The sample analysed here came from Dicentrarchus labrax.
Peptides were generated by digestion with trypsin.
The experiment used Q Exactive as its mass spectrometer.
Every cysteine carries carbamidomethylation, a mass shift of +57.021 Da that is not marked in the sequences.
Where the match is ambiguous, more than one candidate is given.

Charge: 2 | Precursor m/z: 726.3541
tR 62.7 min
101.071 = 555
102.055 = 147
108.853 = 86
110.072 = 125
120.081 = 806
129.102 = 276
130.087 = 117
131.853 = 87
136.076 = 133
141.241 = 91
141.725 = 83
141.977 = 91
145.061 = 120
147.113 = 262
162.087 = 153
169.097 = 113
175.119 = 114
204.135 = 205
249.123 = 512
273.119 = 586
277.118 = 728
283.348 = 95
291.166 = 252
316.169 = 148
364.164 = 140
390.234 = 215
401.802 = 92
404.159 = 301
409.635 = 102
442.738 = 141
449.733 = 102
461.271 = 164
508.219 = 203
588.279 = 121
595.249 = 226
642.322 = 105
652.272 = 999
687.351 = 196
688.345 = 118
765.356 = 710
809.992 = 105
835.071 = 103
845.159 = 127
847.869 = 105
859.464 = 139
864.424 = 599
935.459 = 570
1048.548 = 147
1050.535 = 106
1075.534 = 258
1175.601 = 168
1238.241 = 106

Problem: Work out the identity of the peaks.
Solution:
- 101.071: immonium Q
- 129.102: y1-H2O
- 130.087: y1-NH3
- 145.061: b2
- 147.113: y1
- 204.135: y2
- 273.119: b3
- 316.169: int. MLA
- 364.164: y3
- 404.159: b4
- 508.219: y5
- 588.279: b6
- 595.249: y6
- 652.272: y7
- 687.351: b7
- 765.356: y8
- 864.424: y9
- 935.459: y10
- 1048.548: y11

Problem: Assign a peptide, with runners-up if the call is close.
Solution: SGQMLAVIGSSGCGK (prob. 0.99)

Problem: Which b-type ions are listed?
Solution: b2, b3, b4, b6 and b7.

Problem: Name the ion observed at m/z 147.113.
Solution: The signal at m/z 147.113 corresponds to y1, namely the last residue (K), charge 1+.

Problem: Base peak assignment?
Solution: Ion y7 is the peak at m/z 652.272: the last 7 residues (GSSGCGK), charge 1+.

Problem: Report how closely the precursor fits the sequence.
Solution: Using the theoretical m/z of 726.3527, one obtains an error of +1.9 ppm.